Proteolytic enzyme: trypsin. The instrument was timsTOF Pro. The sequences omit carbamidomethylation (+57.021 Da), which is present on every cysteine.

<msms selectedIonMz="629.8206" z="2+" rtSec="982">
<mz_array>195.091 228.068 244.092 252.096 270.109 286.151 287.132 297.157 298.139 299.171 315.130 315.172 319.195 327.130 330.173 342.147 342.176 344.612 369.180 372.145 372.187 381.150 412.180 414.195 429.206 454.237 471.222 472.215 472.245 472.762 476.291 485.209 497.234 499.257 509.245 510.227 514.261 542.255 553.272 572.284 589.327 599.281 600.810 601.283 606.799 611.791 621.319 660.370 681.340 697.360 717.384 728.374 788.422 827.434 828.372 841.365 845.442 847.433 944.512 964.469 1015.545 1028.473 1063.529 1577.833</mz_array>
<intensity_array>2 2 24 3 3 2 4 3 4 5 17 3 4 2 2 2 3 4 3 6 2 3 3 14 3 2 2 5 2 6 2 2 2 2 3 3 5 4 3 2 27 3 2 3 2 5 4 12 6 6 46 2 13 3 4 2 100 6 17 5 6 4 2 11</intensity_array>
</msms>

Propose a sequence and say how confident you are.
DGAAVGAGAGGGVTAK
How sure: very high

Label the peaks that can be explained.
* 244.092 = b3
* 287.132 = a4
* 299.171 = internal GAAV
* 315.130 = b4
* 319.195 = y3
* 414.195 = b5
* 471.222 = b6
* 472.762 = y12(2+)
* 514.261 = a7
* 542.255 = b7
* 589.327 = y7
* 599.281 = b8
* 660.370 = y8
* 717.384 = y9
* 788.422 = y10
* 827.434 = y11-H2O
* 841.365 = b12
* 845.442 = y11
* 944.512 = y12
* 1015.545 = y13

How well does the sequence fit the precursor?
Calculated m/z 629.8229 implies an error of -3.7 ppm.